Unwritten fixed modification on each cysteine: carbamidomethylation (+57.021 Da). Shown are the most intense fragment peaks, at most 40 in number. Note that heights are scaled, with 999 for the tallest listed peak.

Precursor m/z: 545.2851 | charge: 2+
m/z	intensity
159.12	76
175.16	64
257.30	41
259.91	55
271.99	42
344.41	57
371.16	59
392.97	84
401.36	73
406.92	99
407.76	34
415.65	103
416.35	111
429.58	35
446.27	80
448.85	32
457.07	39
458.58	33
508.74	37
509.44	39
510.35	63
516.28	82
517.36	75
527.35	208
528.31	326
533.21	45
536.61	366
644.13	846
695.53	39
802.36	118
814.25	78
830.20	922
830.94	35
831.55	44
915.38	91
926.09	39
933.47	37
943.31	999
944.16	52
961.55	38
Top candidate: RNNMQWIK
Match confidence: 99%
PTMs: none
Molecular formula: C47H76N16O12S
Calculated monoisotopic mass: 1088.5549 Da
Mass error: +0.7 ppm
Backbone bonds with an ion: 5 of 7
From protein: Aldehyde-alcohol dehydrogenase (C8U37_1337, A0A2T5I843)
Taxon: Trichococcus patagoniensis
Observed mass: 1088.556 Da
Stretches of unproven order: N2-M4
Explained peaks: {"259.91": "y2", "446.27": "y3", "933.47": "y7", "516.28": "b4", "644.13": "b5", "830.20": "b6", "415.65": "b6^2+", "943.31": "b7", "802.36": "y6-NH3 or a6", "915.38": "a7 or y7-H2O", "536.61": "p-H2O^2+", "159.12": "Imm-W", "944.16": "b7 isotope"}

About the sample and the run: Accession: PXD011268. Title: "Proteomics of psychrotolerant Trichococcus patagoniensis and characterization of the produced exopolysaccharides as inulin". Organism(s): Trichococcus patagoniensis. Experimental condition: strain: DSM 18806T; material: cells; treatment: growth at 30 °C; extract: French press lysate, in-gel tryptic digest; fraction: gel slice a. Proteins were proteolysed with trypsin. Fragmentation was carried out by CID, with LTQ Orbitrap as the instrument. Low-resolution MS/MS; allow 0.5 m/z on fragment masses.